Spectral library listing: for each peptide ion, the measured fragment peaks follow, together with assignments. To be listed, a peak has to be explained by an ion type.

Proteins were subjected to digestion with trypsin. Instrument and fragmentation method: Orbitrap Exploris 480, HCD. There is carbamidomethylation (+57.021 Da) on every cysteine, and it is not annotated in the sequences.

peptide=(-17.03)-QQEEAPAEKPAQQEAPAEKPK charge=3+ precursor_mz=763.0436
129.102(8) y1-H2O; 212.102(6) a2; 240.098(39) b2; 240.133(6) int. APA
244.165(11) y2; 259.092(27) int. EE; 298.139(13) int. EAP; 312.118(7) int. EEA-H2O
330.129(21) int. EEA; 352.113(6) b3-NH3; 369.138(35) b3; 372.261(5) y3
426.234(17) y8-H2O^2; 470.187(5) a4; 480.168(5) b4-H2O; 481.158(7) b4-NH3
498.181(45) b4; 569.219(13) b5; 669.391(27) y6; 711.391(5) y13^2
740.429(11) y7; 811.427(5) y15^2; 859.956(100) y16^2; 869.468(6) y8
895.475(18) y17^2; 959.997(4) y18^2; 997.532(5) y9; 1293.679(22) y12
Chance of being right: 99%

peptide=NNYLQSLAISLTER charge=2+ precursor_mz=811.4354
136.076(60) Imm-Y; 175.119(55) y1; 229.093(81) b2; 392.155(100) b3
605.325(46) y5; 718.414(31) y6; 789.449(58) y7; 902.530(32) y8
989.560(89) y9; 1117.621(94) y10; 1230.706(70) y11; 1393.755(22) y12
Chance of being right: 99%

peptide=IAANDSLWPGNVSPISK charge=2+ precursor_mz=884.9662
157.134(3) a2; 185.129(10) b2; 234.145(5) y2; 256.165(3) b3
301.113(3) int. AND; 372.152(4) int. AAND; 444.282(15) y4; 455.225(3) int. PGNVS
485.236(4) b5; 531.315(10) y5; 554.257(6) b6-H2O; 555.243(6) b6-NH3
572.267(6) b6; 630.386(3) y6; 668.326(5) b7-NH3; 685.350(4) b7
801.446(5) y8; 843.434(3) a8; 854.406(5) b8-NH3; 871.432(7) b8
880.484(3) y9-H2O; 881.477(2) y9-NH3; 898.499(100) y9; 1084.579(35) y10
1197.666(7) y11; 1284.691(8) y12; 1399.715(5) y13
Chance of being right: 99%